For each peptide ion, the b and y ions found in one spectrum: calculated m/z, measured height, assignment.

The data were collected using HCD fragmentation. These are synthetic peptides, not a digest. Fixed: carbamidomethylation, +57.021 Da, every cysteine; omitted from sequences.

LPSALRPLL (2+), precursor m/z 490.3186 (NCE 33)
132.102 <2> (y_1)
211.144 <10> (b_2)
245.186 <1> (y_2)
298.176 <1> (b_3)
319.703 <1> (b_6++)
342.239 <4> (y_3)
368.229 <5> (b_7++)
369.213 <2> (b_4)
385.250 <1> (y_7++)
424.771 <3> (b_8++)
433.777 <69> (y_8++)
498.340 <6> (y_4)
611.424 <14> (y_5)
638.398 <3> (b_6)
682.461 <30> (y_6)
735.451 <2> (b_7)
769.493 <100> (y_7)
848.535 <2> (b_8)
866.546 <28> (y_8)

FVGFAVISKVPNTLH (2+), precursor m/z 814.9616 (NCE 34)
156.077 <100> (y_1)
247.144 <9> (b_2)
269.161 <5> (y_2)
304.166 <14> (b_3)
370.208 <9> (y_3)
522.271 <9> (b_5)
581.304 <31> (y_5)
680.373 <7> (y_6)
691.893 <6> (y_13++)
895.500 <12> (y_8)
1008.584 <9> (y_9)
1107.652 <8> (y_10)

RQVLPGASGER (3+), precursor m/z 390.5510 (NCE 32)
175.119 <61> (y_1)
181.095 <3> (y_3++)
224.611 <2> (y_4++)
285.167 <40> (b_2)
304.162 <5> (y_2)
337.167 <21> (y_7++)
361.183 <17> (y_3)
384.235 <100> (b_3)
405.235 <1> (b_8++)
448.215 <37> (y_4)
497.319 <63> (b_4)
519.252 <21> (y_5)
576.274 <84> (y_6)
651.394 <23> (b_6)
673.326 <70> (y_7)
722.431 <4> (b_7)

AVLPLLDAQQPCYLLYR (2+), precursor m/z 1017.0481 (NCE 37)
171.113 <64> (b_2)
175.119 <37> (y_1)
284.197 <14> (b_3)
338.182 <16> (y_2)
381.250 <16> (b_4)
451.266 <20> (y_3)
494.334 <11> (b_5)
564.350 <14> (y_4)
607.418 <2> (b_6)
727.414 <10> (y_5)
875.453 <1> (y_14++)
887.444 <4> (y_6)
984.497 <100> (y_7)
1112.556 <26> (y_8)
1240.614 <21> (y_9)
1311.651 <39> (y_10)
1426.678 <38> (y_11)
1539.762 <18> (y_12)
1652.846 <5> (y_13)
1749.899 <13> (y_14)

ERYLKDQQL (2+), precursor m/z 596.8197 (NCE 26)
132.102 <4> (y_1)
260.160 <40> (y_2)
286.151 <22> (b_2)
388.219 <16> (y_3)
403.214 <6> (b_6++)
449.214 <12> (b_3)
467.243 <32> (b_7++)
503.246 <13> (y_4)
531.272 <100> (b_8++)
532.298 <90> (y_8++)
562.298 <91> (b_4)
631.341 <22> (y_5)
690.393 <65> (b_5)
744.425 <4> (y_6)
805.420 <68> (b_6)
907.488 <14> (y_7)
933.479 <61> (b_7)

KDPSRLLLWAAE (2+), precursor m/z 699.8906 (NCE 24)
148.060 <15> (y_1)
219.098 <22> (y_2)
244.129 <44> (b_2)
290.135 <12> (y_3)
341.182 <1> (b_3)
405.745 <1> (b_7++)
462.287 <3> (b_8++)
476.214 <17> (y_4)
555.327 <44> (b_9++)
578.330 <12> (y_10++)
584.315 <2> (b_5)
589.298 <6> (y_5)
590.846 <89> (b_10++)
626.364 <100> (b_11++)
697.399 <3> (b_6)
810.483 <10> (b_7)
923.567 <17> (b_8)
1058.599 <1> (y_9)
1109.647 <9> (b_9)
1155.652 <35> (y_10)
1180.684 <7> (b_10)
1251.721 <2> (b_11)
1270.679 <8> (y_11)

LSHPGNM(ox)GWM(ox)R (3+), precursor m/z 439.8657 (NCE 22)
175.119 <6> (y_1)
254.620 <5> (y_3++)
303.653 <7> (b_6++)
322.154 <36> (y_2)
338.182 <25> (b_3)
356.649 <23> (y_5++)
377.171 <46> (b_7++)
405.682 <18> (b_8++)
490.707 <73> (y_8++)
498.721 <7> (b_9++)
508.234 <40> (y_3)
559.237 <6> (y_9++)
565.255 <89> (y_4)
602.753 <100> (y_10++)
606.299 <41> (b_6)
712.291 <5> (y_5)
810.356 <5> (b_8)
980.408 <13> (y_8)

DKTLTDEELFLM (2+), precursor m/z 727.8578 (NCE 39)
150.058 <100> (y_1)
244.129 <16> (b_2)
263.142 <73> (y_2)
345.177 <16> (b_3)
458.261 <14> (b_4)
466.714 <4> (b_8++)
523.295 <4> (y_4)
559.309 <11> (b_5)
670.344 <3> (y_11++)
674.336 <17> (b_6)
803.378 <16> (b_7)
896.407 <5> (y_7)
932.421 <45> (b_8)
1045.505 <27> (b_9)
1192.573 <9> (b_10)

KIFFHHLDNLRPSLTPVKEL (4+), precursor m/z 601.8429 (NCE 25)
132.102 <12> (y_1)
242.186 <10> (b_2)
261.145 <19> (y_2)
293.184 <8> (y_5++)
337.195 <2> (b_5++)
343.708 <1> (y_6++)
389.239 <25> (y_3)
405.724 <24> (b_6++)
456.273 <2> (y_12+++)
462.266 <20> (b_7++)
474.598 <5> (b_11+++)
519.780 <9> (b_8++)
532.310 <2> (y_14+++)
536.323 <2> (b_4)
570.343 <3> (y_10++)
573.654 <3> (b_14+++)
577.997 <53> (y_15+++)
585.361 <17> (y_5)
607.337 <50> (b_15+++)
623.683 <14> (y_16+++)
626.885 <2> (y_11++)
639.688 <9> (b_16+++)
672.706 <33> (y_17+++)
672.711 <33> (b_17+++)
673.382 <36> (b_5)
683.906 <11> (y_12++)
686.408 <2> (y_6)
711.394 <2> (b_11++)
715.409 <5> (b_18+++)
721.729 <100> (y_18+++)
741.420 <29> (y_13++)
758.423 <6> (b_19+++)
759.423 <77> (y_19+++)
797.962 <22> (y_14++)
810.441 <3> (b_6)
859.978 <4> (b_14++)
866.491 <6> (y_15++)
910.502 <27> (b_15++)
1008.555 <40> (y_17++)
1008.562 <40> (b_17++)

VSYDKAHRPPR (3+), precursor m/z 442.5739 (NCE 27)
175.119 <4> (y_1)
187.108 <11> (b_2)
263.166 <6> (y_4++)
367.214 <4> (y_6++)
369.224 <2> (y_3)
431.262 <26> (y_7++)
488.775 <31> (y_8++)
525.326 <3> (y_4)
570.307 <61> (y_9++)
613.823 <100> (y_10++)

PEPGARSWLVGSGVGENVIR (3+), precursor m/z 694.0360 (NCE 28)
175.119 <3> (y_1)
227.103 <37> (b_2)
288.203 <1> (y_2)
387.271 <1> (y_3)
393.727 <1> (y_7++)
422.238 <1> (y_8++)
441.217 <2> (b_8++)
494.265 <1> (y_10++)
497.759 <6> (b_9++)
501.314 <3> (y_4)
543.799 <1> (y_11++)
547.293 <3> (b_10++)
575.804 <1> (b_11++)
630.357 <2> (y_5)
647.831 <3> (b_13++)
687.378 <20> (y_6)
695.347 <5> (b_7)
697.365 <2> (b_14++)
725.875 <1> (b_15++)
786.447 <3> (y_7)
790.397 <1> (b_16++)
843.468 <6> (y_8)
878.976 <2> (y_17++)
881.426 <1> (b_8)
927.503 <100> (y_18++)
987.522 <14> (y_10)
992.024 <4> (y_19++)
994.510 <4> (b_9)
1086.590 <3> (y_11)
1093.579 <2> (b_10)
1150.600 <1> (b_11)
1294.654 <1> (b_13)

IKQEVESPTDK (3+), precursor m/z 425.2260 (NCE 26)
147.113 <10> (y_1)
230.624 <50> (y_4++)
242.186 <7> (b_2)
250.147 <7> (b_4++)
262.140 <18> (y_2)
274.140 <19> (y_5++)
299.682 <11> (b_5++)
338.661 <1> (y_6++)
363.187 <21> (y_3)
364.203 <8> (b_6++)
370.245 <5> (b_3)
388.195 <1> (y_7++)
407.719 <4> (b_7++)
460.240 <100> (y_4)
499.287 <33> (b_4)
516.746 <14> (y_9++)
547.272 <98> (y_5)
580.793 <54> (y_10++)
598.356 <20> (b_5)
676.315 <65> (y_6)
727.398 <10> (b_6)
775.383 <5> (y_7)
814.430 <3> (b_7)
904.426 <3> (y_8)
1032.484 <3> (y_9)